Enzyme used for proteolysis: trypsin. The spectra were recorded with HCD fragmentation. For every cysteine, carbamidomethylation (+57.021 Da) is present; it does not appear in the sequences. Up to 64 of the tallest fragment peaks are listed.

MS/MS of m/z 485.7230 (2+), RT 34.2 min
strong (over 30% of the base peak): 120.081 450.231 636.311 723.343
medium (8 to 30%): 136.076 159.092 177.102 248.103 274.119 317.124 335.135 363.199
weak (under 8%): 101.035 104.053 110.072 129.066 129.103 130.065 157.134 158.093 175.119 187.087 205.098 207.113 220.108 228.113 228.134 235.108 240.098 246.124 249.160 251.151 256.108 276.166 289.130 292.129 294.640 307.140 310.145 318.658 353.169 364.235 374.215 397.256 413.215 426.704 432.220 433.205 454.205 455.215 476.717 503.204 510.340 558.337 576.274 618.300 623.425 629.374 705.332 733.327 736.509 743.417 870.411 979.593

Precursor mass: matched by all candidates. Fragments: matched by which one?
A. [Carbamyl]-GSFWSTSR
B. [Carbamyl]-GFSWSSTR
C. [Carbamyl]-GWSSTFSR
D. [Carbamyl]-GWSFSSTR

B
The matched b and y ions number 8 for A, 11 for B, 3 for C and 6 for D.

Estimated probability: 0.99
Matched peaks:
* 101.035 = b(1)
* 120.081 = immonium F
* 158.093 = y(1)-17
* 159.092 = immonium W
* 175.119 = y(1)
* 207.113 = int. FS-28
* 220.108 = a(2)
* 235.108 = int. FS
* 246.124 = int. SW-28
* 248.103 = b(2)
* 256.108 = int. SW-18
* 274.119 = int. SW
* 276.166 = y(2)
* 307.140 = a(3)
* 310.145 = y(5)-17^2
* 317.124 = b(3)-18
* 318.658 = y(5)^2
* 335.135 = b(3)
* 353.169 = y(6)-18^2
* 363.199 = y(3)
* 426.704 = y(7)-18^2
* 432.220 = y(4)-18
* 433.205 = y(4)-17
* 450.231 = y(4)
* 476.717 = parent-18^2
* 503.204 = b(4)-18
* 618.300 = y(5)-18
* 636.311 = y(5)
* 705.332 = y(6)-18
* 723.343 = y(6)
* 870.411 = y(7)